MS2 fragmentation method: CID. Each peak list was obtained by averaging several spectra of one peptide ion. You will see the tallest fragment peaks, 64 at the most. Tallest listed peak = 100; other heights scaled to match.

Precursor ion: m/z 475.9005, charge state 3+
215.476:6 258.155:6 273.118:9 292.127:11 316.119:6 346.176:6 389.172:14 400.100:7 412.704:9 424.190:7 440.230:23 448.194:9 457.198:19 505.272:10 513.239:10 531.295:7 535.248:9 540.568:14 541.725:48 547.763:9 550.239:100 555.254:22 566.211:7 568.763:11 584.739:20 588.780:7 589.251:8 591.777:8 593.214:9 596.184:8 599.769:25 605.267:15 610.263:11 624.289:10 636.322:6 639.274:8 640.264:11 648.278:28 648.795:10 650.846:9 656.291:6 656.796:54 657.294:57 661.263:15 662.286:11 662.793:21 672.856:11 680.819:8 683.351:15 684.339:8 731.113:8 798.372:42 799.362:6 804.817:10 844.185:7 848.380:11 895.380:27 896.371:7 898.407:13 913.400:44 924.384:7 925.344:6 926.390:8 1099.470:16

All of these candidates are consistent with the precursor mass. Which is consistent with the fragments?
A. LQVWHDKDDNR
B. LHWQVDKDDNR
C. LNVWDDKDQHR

Option C. Matches (b and y ions) = 1 for A, 1 for B and 10 for C.

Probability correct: 0.99
Marked peaks:
550.24 y(8) 2+
657.29 y(10) 2+ M+1
656.80 y(10) 2+
541.73 y(8)-NH3 2+
913.40 y(7)
798.37 y(6)
648.28 y(10)-NH3 2+
895.38 y(7)-H2O
599.77 y(9) 2+
440.23 y(3)
555.25 y(4)
457.20 y(7) 2+
1099.47 y(8)
683.35 y(5)
448.19 y(7)-H2O 2+
896.37 y(7)-NH3